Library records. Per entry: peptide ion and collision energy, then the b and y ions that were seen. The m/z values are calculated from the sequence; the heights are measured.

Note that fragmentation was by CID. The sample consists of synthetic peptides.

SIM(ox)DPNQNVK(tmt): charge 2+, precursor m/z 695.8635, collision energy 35
[595.805, 100](y8^2) [376.276, 69](y1) [674.281, 59](b6)
[464.774, 48](y6^2) [928.541, 36](y6) [589.387, 28](y3)
[652.348, 18](y9^2) [1043.568, 18](y7) [475.344, 16](y2)
[463.186, 15](b4) [522.288, 13](y7^2) [717.446, 9](y4)
[348.159, 8](b3) [1015.451, 8](b9) [560.238, 7](b5)
[802.340, 5](b7) [831.489, 4](y5) [916.383, 3](b8)

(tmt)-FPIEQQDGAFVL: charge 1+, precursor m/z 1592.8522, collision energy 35
[1461.758, 100](b11) [1087.562, 84](b7) [1362.689, 75](b10)
[1215.621, 49](b9) [716.418, 16](b4) [1216.621, 15](y11)
[972.535, 14](b6) [1144.584, 14](b8) [844.477, 12](b5)
[587.375, 5](b3) [474.291, 1](b2)

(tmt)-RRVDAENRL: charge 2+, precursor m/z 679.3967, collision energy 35
[613.849, 100](b8^2) [602.326, 36](y5) [756.468, 23](b4)
[402.246, 10](y3) [956.547, 8](b6) [641.441, 4](b3)
[386.271, 3](b1) [535.799, 3](b7^2) [542.372, 3](b2)
[717.353, 3](y6) [1070.590, 3](b7) [288.203, 2](y2)
[816.421, 2](y7) [827.505, 2](b5) [972.522, 2](y8)
[378.738, 1](b4^2) [478.777, 1](b6^2)